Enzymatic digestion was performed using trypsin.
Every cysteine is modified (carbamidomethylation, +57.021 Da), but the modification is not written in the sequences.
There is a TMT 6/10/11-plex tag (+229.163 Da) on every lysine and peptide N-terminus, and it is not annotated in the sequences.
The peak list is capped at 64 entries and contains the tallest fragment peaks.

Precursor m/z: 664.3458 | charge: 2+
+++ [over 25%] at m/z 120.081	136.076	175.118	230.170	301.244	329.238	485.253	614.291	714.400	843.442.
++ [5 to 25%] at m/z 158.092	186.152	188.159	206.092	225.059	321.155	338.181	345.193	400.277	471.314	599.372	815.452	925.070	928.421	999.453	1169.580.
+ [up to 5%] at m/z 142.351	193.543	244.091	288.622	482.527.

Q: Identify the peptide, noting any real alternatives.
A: {"VAAQDEFYR": 0.99}

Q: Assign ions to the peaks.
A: 230.170 (whole tag); 175.118 (y1); 614.291 (y4); 714.400 (b5); 136.076 (imm(Y)); 329.238 (b1); 301.244 (a1); 120.081 (imm(F)); 843.442 (b6); 485.253 (y3); 400.277 (b2); 999.453 (y8); 471.314 (b3); 321.155 (y2-NH3); 815.452 (a6); 599.372 (b4); 158.092 (y1-NH3); 928.421 (y7); 338.181 (y2); 244.091 (int. QD)

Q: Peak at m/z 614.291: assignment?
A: The peak at m/z 614.291 is the ion y4, which here means the last 4 residues (EFYR), charge 1+.

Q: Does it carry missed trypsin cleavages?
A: None present.